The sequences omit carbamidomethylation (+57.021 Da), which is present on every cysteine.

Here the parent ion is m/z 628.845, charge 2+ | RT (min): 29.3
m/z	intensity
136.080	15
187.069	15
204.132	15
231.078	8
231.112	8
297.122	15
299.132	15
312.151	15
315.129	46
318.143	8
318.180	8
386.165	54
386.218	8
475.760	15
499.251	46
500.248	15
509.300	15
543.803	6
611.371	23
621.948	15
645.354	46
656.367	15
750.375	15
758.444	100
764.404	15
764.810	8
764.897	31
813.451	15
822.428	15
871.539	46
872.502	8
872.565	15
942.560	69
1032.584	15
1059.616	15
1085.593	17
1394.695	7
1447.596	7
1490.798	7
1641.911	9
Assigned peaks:
204.132: y2 +GK
645.354: y6
758.444: y7 +I
942.560: y9 +AI
187.069: b2 +DA
315.129: b3 +Q
386.165: b4 +A
499.251: b5 +I
297.122: b3-H2O
Sequence: DAQAIIDNVIGK, 99%
Chemical formula: C54H93N15O19 | Calculated monoisotopic mass: 1255.6772 Da | Matched intensity: 48% | Bonds covered: 6 of 11 | Residues whose order the peaks leave open: D1-A2, D7-I10, G11-K12

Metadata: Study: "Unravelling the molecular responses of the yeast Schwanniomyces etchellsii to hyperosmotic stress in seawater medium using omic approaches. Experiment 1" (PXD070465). Sample conditions: organism: Schwanniomyces etchellsii; strain: CECT 11406; material: yeast cells. The proteins had been digested by trypsin. Run on TripleTOF 6600+.